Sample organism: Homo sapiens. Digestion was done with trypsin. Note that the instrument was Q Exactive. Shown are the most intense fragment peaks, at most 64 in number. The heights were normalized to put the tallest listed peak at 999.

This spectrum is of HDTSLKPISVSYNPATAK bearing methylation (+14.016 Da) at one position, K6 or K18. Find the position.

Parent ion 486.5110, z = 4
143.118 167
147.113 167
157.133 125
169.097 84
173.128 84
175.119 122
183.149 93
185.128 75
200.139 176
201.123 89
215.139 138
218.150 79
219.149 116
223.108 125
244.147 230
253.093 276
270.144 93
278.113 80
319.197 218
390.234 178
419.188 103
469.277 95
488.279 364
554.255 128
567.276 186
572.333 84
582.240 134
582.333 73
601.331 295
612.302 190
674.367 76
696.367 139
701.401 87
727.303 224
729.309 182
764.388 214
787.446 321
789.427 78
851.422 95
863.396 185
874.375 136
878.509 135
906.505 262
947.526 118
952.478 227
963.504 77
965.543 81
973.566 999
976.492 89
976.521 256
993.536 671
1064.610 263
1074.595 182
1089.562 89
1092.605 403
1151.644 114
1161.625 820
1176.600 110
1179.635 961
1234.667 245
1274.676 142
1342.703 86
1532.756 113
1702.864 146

The site turns out to be K6: HDTSLK[Methyl]PISVSYNPATAK. K6 accounts for b9 at 993.536, b10 at 1092.605 and b11 at 1179.635, which K18 cannot do.

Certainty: 0.90
Peak identities: y1 at 147.113; y2 at 218.150; y3 at 319.197; y4 at 390.234; y5++ at 244.147; y6 at 601.331; y7 at 764.388; y8 at 851.422; b2 at 253.093; b5 at 554.255; b6 at 696.367; b8 at 906.505; b9 at 993.536; b10 at 1092.605; b11 at 1179.635; b12 at 1342.703; y2-H2O at 200.139; y2-NH3 at 201.123; y5-H2O at 469.277; b10-H2O at 1074.595; b11-H2O at 1161.625; a8 at 878.509; a9 at 965.543; a10 at 1064.610; a11 at 1151.644; internal PA at 169.097; internal PAT at 270.144; internal YN at 278.113